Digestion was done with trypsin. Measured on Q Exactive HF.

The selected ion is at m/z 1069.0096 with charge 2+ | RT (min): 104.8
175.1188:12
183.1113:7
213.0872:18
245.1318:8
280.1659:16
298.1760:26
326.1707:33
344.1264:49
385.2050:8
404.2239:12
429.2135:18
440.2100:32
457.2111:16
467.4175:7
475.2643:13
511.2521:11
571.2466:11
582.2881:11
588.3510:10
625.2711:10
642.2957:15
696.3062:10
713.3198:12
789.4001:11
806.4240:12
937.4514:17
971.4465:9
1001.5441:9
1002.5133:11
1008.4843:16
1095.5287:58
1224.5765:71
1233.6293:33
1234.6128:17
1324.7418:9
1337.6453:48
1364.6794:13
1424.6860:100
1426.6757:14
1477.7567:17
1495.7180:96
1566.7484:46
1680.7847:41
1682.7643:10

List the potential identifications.
MPDLNAASLESAMSMIAGTAR - very strong

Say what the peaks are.
175.1188 y1, 213.0872 int PD, 245.1318 int MI, 326.1707 int PDL, 344.1264 b3, 404.2239 y4, 429.2135 a4, 440.2100 int PDLN, 457.2111 b4, 475.2643 y5, 511.2521 int PDLNA, 571.2466 b5, 582.2881 int PDLNAA, 588.3510 y6, 625.2711 b6-17, 642.2957 b6, 696.3062 b7-17, 713.3198 b7, 789.4001 y8-17, 806.4240 y8, 937.4514 y9, 1008.4843 y10, 1095.5287 y11, 1224.5765 y12, 1337.6453 y13, 1424.6860 y14, 1495.7180 y15, 1566.7484 y16, 1680.7847 y17